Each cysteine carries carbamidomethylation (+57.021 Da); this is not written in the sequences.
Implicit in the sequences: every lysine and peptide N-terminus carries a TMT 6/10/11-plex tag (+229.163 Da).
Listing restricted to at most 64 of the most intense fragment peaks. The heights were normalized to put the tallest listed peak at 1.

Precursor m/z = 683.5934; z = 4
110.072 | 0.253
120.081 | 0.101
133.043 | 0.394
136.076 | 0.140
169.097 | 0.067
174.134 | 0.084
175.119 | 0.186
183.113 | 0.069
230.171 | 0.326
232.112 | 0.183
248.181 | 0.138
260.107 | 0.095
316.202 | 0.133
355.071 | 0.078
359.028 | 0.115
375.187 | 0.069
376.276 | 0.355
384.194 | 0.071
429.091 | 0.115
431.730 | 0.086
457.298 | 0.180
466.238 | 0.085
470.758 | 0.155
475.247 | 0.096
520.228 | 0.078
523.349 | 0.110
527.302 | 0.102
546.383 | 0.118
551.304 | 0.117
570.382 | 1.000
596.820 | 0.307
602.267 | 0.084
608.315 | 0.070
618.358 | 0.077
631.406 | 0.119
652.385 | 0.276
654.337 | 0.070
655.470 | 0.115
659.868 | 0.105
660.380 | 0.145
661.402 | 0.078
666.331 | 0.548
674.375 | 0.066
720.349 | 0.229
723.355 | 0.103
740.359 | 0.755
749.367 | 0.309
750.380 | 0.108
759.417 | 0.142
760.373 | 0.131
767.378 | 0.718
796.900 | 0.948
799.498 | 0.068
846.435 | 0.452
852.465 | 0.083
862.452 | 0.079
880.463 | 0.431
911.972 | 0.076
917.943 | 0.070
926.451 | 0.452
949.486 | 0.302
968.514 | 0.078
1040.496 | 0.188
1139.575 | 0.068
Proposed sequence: ASYDTLCVLDGDKDSINCAR
Posterior probability: 0.99
Alternatives: none
Modified residues: only the fixed ones | Theoretical neutral mass: 2730.3359 Da | Protein match: ubiquitinyl hydrolase 1 (Usp9x, A0A0G2K2C7)
Fragment annotation: Imm-C(cam) at 133.043 | Imm-Y at 136.076 | y1 at 175.119 | whole tag at 230.171 | internal CV-CO at 232.112 | internal CV at 260.107 | y4 at 520.228 | b3 at 551.304 | y8^2 at 596.820 | y9^2 at 654.337 | b4 at 666.331 | y6 at 720.349 | y11^2 at 740.359 | b5-H2O at 749.367 | b5 at 767.378 | y12^2 at 796.900 | y13^2 at 846.435 | a6 at 852.465 | b6-H2O at 862.452 | b6 at 880.463 | y14-NH3^2 at 917.943 | y14^2 at 926.451 | b7 at 1040.496

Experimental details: The material is from Rattus norvegicus. Sample conditions: material: adenohypophysis; multiplexed conditions: negative control and GnRH (gonadorelin) treated. Digested with trypsin. The spectra come from Q Exactive HF, and fragmentation was by HCD.